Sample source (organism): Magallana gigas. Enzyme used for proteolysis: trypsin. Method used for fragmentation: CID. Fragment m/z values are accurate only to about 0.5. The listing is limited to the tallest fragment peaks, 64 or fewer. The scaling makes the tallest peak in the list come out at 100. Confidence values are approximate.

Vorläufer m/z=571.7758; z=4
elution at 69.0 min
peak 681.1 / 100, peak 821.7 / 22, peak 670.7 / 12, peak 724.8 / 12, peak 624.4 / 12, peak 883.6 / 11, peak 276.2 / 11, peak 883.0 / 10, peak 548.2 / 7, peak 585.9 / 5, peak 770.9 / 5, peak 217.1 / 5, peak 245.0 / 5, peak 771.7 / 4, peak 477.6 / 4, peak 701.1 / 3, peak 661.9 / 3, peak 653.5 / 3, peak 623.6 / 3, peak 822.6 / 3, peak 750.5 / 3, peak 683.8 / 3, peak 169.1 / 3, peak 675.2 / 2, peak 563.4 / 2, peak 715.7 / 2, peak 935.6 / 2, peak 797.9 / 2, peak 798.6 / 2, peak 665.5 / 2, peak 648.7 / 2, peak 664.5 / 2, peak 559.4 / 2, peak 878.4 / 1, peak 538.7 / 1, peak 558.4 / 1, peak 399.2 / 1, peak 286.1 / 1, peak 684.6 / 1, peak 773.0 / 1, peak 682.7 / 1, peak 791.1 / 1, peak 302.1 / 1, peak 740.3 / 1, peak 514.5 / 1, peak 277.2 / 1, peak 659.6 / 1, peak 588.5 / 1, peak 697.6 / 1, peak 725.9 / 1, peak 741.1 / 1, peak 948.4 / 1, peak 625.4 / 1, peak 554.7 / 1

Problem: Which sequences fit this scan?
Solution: IMGLDLPDGGHLTHGFMTDTR - firm

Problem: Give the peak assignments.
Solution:
276.2,y2 +TR
715.7,y13^2
821.7,y15^2 +PD
548.2,y15^3
585.9,y16^3 +L
935.6,y17^2 +D
624.4,y17^3
661.9,y18^3 +L
681.1,y19^3 +G
724.8,y20^3 +M
245.0,b2 +IM
670.7,b19^3
217.1,a2

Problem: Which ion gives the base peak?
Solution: It is y19^3 at m/z 681.1: the last 19 residues (GLDLPDGGHLTHGFMTDTR), charge 3+.

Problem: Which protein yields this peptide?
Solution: Serine hydroxymethyltransferase (CGI_10008707, K1QCY0), residues 147 to 167 (not unique: other genes encoding it, 1).